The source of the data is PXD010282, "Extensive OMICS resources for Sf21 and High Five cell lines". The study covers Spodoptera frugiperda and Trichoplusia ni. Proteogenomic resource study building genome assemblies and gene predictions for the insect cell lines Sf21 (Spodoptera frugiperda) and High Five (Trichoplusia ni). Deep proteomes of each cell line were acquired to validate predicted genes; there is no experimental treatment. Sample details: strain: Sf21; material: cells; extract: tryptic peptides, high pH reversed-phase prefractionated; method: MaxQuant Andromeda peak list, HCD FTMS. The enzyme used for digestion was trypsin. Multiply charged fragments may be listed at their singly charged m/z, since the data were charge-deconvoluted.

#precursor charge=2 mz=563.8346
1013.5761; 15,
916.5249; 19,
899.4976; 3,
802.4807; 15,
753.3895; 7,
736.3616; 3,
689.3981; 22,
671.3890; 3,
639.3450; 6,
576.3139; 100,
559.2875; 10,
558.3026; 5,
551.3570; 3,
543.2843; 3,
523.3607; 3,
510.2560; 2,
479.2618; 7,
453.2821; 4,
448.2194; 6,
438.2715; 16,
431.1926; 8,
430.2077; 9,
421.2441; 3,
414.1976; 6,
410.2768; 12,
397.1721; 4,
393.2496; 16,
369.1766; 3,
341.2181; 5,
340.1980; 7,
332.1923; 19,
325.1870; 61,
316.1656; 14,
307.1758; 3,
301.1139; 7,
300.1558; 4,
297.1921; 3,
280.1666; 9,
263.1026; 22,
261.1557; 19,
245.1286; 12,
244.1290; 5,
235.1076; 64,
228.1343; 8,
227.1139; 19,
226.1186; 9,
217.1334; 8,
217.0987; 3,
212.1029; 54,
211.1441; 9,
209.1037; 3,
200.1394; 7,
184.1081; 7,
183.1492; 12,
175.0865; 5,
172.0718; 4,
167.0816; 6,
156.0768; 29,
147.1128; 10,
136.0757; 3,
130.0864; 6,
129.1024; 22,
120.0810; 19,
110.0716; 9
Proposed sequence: IPNLLPFANK
Est. probability: 0.99
PTMs: none
Elemental formula: C54H87N13O13
Monoisotopic mass: 1125.6546 Da
Precursor mass error: +0.0 ppm
Matched intensity: 66%
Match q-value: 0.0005
Ion assignments: imm(F) 120.0810; y1-18 129.1024; y1-17 130.0864; y1 147.1128; a2 183.1492; PN-28 internal 184.1081; NL-28 internal 200.1394; b2 211.1441; PN internal 212.1029; PF-28 internal 217.1334; NL internal 228.1343; y2-17 244.1290; PF internal 245.1286; y2 261.1557; a3 297.1921; b3-18 307.1758; PFA internal 316.1656; b3 325.1870; y3 332.1923; NLL internal 341.2181; a4 410.2768; b4-17 421.2441; PFAN internal 430.2077; b4 438.2715; y4 479.2618; a5 523.3607; b5 551.3570; y5-17 559.2875; y5 576.3139; y6 689.3981; y7 802.4807; y8-17 899.4976; y8 916.5249; y9 1013.5761